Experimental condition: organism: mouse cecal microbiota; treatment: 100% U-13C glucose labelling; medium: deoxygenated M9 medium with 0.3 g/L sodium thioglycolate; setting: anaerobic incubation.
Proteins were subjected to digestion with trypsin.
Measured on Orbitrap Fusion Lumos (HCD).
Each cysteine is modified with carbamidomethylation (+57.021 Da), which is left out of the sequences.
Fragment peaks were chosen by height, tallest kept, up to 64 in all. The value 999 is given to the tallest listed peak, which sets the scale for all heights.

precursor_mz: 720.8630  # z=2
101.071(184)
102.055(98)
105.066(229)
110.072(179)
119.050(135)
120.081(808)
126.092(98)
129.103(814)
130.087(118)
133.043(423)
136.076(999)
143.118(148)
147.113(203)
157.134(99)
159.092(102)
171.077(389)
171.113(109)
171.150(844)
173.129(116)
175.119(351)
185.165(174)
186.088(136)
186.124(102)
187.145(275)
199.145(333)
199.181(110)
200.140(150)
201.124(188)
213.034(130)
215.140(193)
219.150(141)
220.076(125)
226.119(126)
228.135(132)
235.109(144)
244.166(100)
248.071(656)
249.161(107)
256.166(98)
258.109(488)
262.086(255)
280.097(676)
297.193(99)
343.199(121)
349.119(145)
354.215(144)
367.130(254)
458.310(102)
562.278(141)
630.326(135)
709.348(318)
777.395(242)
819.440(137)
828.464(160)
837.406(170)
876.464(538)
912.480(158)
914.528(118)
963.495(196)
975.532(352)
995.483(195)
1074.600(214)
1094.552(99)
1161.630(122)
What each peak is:
280.097 y2
367.130 y3
199.145 b2
256.166 b3
828.464 b8
975.532 b9
1074.600 b10
1161.630 b11
102.055 y1-H2O
262.086 y2-H2O
349.119 y3-H2O
171.150 a2
226.119 int GPA
297.193 int PAK
354.215 int GPAK
120.081 imm F
133.043 imm C(cam)
Match: VVGPAKFEFVSCT
ID confidence: almost certain
Other candidates: none
PTMs: only the fixed ones
Intensity explained: 33%
Bond coverage: 6 of 12
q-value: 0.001
Neutral mass: 1439.711 Da
Residues whose order the peaks leave open: P4-E8, C12-T13